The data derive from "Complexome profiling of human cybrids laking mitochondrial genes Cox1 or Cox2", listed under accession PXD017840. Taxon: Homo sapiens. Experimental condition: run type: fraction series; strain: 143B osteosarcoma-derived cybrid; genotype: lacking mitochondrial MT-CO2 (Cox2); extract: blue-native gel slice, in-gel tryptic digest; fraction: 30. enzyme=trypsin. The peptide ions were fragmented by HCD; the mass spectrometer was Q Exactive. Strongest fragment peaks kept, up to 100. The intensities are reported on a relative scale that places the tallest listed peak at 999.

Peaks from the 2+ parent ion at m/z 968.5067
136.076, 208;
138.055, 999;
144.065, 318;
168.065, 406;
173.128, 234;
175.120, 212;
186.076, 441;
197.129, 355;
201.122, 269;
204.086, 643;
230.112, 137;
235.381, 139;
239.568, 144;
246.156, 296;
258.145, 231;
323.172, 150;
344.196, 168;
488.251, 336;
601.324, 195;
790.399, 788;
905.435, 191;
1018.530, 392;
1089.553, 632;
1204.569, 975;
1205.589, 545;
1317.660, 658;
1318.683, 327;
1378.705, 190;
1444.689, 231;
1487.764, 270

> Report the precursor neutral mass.
The m/z less the proton mass (1.00728), all multiplied by 2, is 1934.999 Da.

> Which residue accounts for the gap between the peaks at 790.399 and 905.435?
Observed difference: 115.036. Matching residue: aspartate (D). Residue mass: 115.027.

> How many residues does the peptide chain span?
A total of 19 residues.

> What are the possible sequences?
LTFSGLLN(+0.98)ALDGVASTEAR (confidence 0.99)

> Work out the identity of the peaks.
175.12 y(1)+
197.13 b(2)-H2O+
246.16 y(2)+
258.15 SGL internal
344.20 b(3)-H2O+
488.25 b(5)-H2O+
601.32 b(6)-H2O+
790.40 y(8)+
905.44 y(9)+
1018.53 y(10)+
1089.55 y(11)+
1204.57 y(12)+
1317.66 y(13)+
1487.76 y(15)+

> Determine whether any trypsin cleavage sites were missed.
There are none.

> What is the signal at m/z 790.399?
Peak m/z 790.399 -> y(8)+: the last 8 residues (GVASTEAR), charge 1+.

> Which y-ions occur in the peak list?
y1, y2, y8, y9, y10, y11, y12, y13 and y15.

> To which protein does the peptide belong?
Mitochondrial chaperone BCS1 (BCS1L, Q9Y276), residues 307 to 325.